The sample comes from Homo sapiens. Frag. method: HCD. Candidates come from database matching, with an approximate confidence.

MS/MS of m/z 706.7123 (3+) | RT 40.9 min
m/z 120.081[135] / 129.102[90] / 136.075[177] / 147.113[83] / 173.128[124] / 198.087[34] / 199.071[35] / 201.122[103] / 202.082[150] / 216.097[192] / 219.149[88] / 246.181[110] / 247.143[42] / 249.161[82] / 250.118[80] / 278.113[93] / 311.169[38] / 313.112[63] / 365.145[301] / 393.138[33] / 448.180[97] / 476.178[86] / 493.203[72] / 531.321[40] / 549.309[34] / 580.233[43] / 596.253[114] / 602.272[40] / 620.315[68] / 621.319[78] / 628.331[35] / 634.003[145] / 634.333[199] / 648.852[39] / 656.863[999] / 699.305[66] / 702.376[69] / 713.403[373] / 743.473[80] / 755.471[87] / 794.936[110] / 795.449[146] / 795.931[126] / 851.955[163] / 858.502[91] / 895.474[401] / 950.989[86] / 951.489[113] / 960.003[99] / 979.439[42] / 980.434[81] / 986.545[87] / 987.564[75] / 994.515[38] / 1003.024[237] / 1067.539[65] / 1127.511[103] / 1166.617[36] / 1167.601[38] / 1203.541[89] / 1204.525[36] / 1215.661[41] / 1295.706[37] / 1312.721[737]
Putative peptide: ISQSNYIPTQQDVLRTRV, probability 0.99
Modified residues: none | Molecular formula: C91H152N28O30 | Calculated mass: 2117.1229 Da | Precursor error: -3.7 ppm | Bonds covered: 10 of 17 | Source protein: Guanine nucleotide-binding protein G(i) subunit alpha-3 (GNAI3, P08754) | Position in protein: 162-179 | Residues whose order the peaks leave open: T9-Q11, V13-V18
Explained peaks:
m/z 120.081[135] unknown / 129.102[90] unknown / 136.075[177] imm. Y / 147.113[83] unknown / 173.128[124] a2+ / 198.087[34] SQ-H2O internal / 199.071[35] unknown / 201.122[103] b2+ / 202.082[150] SN internal / 216.097[192] SQ internal / 219.149[88] unknown / 246.181[110] unknown / 247.143[42] unknown / 249.161[82] unknown / 250.118[80] NY-CO internal / 278.113[93] NY internal / 311.169[38] b3-H2O+ / 313.112[63] unknown / 365.145[301] SNY internal / 393.138[33] unknown / 448.180[97] unknown / 476.178[86] unknown / 493.203[72] QSNY internal / 531.321[40] unknown / 549.309[34] y9-NH3++ / 580.233[43] unknown / 596.253[114] unknown / 602.272[40] unknown / 620.315[68] unknown / 621.319[78] unknown / 628.331[35] unknown / 634.003[145] unknown / 634.333[199] unknown / 648.852[39] unknown / 656.863[999] y11++ / 699.305[66] unknown / 702.376[69] unknown / 713.403[373] y12++ / 743.473[80] y6+ / 755.471[87] unknown / 794.936[110] y13++ / 795.449[146] unknown / 795.931[126] unknown / 851.955[163] y14++ / 858.502[91] y7+ / 895.474[401] y15++ / 950.989[86] y16-NH3++ / 951.489[113] y16-NH3++ 13C / 960.003[99] unknown / 979.439[42] unknown / 980.434[81] unknown / 986.545[87] unknown / 987.564[75] unknown / 994.515[38] y17-NH3++ / 1003.024[237] y17++ / 1067.539[65] unknown / 1127.511[103] unknown / 1166.617[36] unknown / 1167.601[38] unknown / 1203.541[89] unknown / 1204.525[36] unknown / 1215.661[41] y10+ / 1295.706[37] y11-NH3+ / 1312.721[737] y11+